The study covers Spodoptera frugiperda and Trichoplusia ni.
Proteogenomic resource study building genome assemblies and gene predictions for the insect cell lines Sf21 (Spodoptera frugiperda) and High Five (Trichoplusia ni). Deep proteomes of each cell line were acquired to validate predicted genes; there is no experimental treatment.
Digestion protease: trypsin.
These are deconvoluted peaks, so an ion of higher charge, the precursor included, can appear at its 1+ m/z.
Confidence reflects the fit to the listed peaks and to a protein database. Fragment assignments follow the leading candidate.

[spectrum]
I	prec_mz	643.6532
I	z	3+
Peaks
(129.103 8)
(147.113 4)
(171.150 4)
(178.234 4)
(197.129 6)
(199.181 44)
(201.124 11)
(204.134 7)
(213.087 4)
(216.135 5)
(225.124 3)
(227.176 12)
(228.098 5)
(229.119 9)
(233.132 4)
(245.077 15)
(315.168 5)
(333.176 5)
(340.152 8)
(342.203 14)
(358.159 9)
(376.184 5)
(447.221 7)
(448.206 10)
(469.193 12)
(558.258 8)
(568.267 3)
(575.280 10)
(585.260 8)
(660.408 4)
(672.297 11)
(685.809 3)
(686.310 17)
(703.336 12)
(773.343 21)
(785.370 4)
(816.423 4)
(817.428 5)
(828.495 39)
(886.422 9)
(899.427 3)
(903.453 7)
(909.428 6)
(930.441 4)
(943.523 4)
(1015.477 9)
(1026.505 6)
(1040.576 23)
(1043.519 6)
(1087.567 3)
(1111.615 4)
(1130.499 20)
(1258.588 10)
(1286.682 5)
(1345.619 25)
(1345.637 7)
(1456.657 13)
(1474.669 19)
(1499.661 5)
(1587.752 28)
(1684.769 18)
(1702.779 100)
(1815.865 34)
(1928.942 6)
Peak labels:
147.113: y1 +K
204.134: y2 +G
333.176: y3 +E
448.206: y4 +D
585.260: y5 +H
672.297: y6 +S
773.343: y7 +T
886.422: y8 +L
1015.477: y9 +E
1130.499: y10 +D
1258.588: y11 +K
1345.619: y12 +S
1474.669: y13 +E
1587.752: y14 +L
1702.779: y15 +D
568.267: y15 3+
1815.865: y16 +L
227.176: b2 +LL
342.203: b3 +D
1043.519: b9
129.103: y1-H2O
315.168: y3-H2O
1456.657: y13-H2O
785.370: y14-H2O 2+
1684.769: y15-H2O
899.427: y16-H2O 2+
1026.505: b9-NH3
199.181: a2
1928.942: precursor
201.124: int. LD-CO
216.135: int. SK
229.119: int. LD
245.077: int. DE
340.152: int. DLE-H2O
358.159: int. DLE
Hits:
- LLDLESKDELTSHDEGK	0.99
PTMs: none
Elemental formula: C81H133N21O33
Species: Trichoplusia ni
Measured neutral mass: 1927.938 Da
Residues whose order the peaks leave open: none